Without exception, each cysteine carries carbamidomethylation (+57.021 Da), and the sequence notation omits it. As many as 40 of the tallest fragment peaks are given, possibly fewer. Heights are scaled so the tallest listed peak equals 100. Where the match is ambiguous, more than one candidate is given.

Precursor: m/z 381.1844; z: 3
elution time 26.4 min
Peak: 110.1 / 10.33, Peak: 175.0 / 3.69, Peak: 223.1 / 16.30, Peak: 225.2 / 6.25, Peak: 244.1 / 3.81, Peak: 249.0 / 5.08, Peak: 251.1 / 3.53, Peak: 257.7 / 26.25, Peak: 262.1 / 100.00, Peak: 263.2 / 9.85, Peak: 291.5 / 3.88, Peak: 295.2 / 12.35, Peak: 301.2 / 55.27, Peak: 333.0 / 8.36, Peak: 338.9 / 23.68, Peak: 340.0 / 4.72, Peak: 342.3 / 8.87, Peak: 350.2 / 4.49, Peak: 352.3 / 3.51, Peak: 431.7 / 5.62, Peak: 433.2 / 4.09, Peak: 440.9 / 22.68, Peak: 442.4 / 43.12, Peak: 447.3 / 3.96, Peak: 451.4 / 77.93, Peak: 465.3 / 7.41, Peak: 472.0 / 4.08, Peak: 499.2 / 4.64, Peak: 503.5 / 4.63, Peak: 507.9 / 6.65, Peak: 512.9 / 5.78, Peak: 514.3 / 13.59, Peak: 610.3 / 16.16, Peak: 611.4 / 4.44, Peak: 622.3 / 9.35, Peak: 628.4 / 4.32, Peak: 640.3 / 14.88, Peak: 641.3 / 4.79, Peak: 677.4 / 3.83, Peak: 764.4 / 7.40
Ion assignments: -
Top candidate: no peptide assigned

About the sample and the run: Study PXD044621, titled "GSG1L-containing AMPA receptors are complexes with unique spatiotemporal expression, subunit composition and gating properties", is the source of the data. Taxonomy: Rattus norvegicus. Conditions of this sample: material: brain membranes; extract: affinity purified protein complexes, in-gel tryptic digest. Proteins were digested with trypsin. The data come from LTQ Orbitrap Elite. MS2 resolution: low (0.5 m/z tolerance).